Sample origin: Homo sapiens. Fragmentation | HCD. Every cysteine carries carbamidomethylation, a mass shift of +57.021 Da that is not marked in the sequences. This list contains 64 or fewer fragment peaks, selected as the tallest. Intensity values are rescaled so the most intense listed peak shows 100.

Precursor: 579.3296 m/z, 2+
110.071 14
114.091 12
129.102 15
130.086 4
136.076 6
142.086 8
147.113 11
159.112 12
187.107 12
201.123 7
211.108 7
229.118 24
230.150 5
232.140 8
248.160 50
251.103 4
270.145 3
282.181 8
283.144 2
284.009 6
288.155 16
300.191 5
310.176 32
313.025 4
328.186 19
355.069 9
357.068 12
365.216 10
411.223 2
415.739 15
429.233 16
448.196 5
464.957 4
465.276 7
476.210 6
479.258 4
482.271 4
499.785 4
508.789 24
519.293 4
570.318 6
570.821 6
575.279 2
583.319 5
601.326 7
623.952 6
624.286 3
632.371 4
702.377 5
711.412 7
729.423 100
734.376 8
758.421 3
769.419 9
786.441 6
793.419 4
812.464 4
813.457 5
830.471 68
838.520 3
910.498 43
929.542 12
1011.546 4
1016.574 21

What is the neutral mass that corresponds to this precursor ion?
The m/z less the proton mass (1.00728), all multiplied by 2, is 1156.645 Da.

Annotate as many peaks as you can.
147.113: y1 +K; 248.160: y2 +T; 519.293: y4 +RD; 632.371: y5 +I; 729.423: y6 +P; 365.216: y6++; 830.471: y7 +T; 415.739: y7++; 929.542: y8 +V; 465.276: y8++; 1016.574: y9 +S; 508.789: y9++; 142.086: b1 +(ac)-V; 229.118: b2 +S; 328.186: b3 +V; 429.233: b4 +T; 910.498: b8; 1011.546: b9 +T; 129.102: y1-H2O; 130.086: y1-NH3; 230.150: y2-H2O; 711.412: y6-H2O; 812.464: y7-H2O; 499.785: y9-H2O++; 211.108: b2-H2O; 310.176: b3-H2O; 411.223: b4-H2O; 114.091: a1; 201.123: a2; 300.191: a3; 570.318: precursor-H2O++; 570.821: precursor-NH3++; 159.112: internal SV-CO; 187.107: internal SV; 270.145: internal SVT-H2O; 288.155: internal SVT; 482.271: internal PIRD; 583.319: internal PIRDT

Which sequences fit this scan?
(ac)-VSVTPIRDTK
Match confidence: 0.99